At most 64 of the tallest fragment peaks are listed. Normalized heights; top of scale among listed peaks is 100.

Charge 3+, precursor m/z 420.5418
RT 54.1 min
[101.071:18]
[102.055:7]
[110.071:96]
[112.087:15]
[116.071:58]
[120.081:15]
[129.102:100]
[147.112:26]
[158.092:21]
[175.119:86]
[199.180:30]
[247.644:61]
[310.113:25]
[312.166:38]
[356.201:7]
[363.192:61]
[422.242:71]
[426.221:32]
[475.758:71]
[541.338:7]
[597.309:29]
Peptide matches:
  GDHVLDEYRR - 99%
Molecular formula: C53H82N18O18
Error: -1.5 ppm
Bond coverage: 6 of 9
From protein: Transcriptional regulatory protein (PP_3454, Q88HA6)
Residues: 34-43
Neutral mass: 1258.604 Da
Order not fixed by the main ion series: G1-D2, L5-D6, Y8-R9
Annotation:
175.119 y(1)
247.644 y(3)^2
312.166 y(4)^2
426.221 y(6)^2
475.758 y(7)^2
363.192 y(8)^3
310.113 b(3)
158.092 y(1)-NH3
102.055 immonium E
110.071 immonium H
112.087 immonium R-NH3

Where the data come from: Source organism: Pseudomonas putida KT2440. Experimental condition: strain: PaW85 (KT2440 isogenic); material: whole cells; genotype: wild type; medium: M9 glucose + casamino acids; time: mid-log phase. The sample was digested using trypsin. MS used: LTQ Orbitrap XL.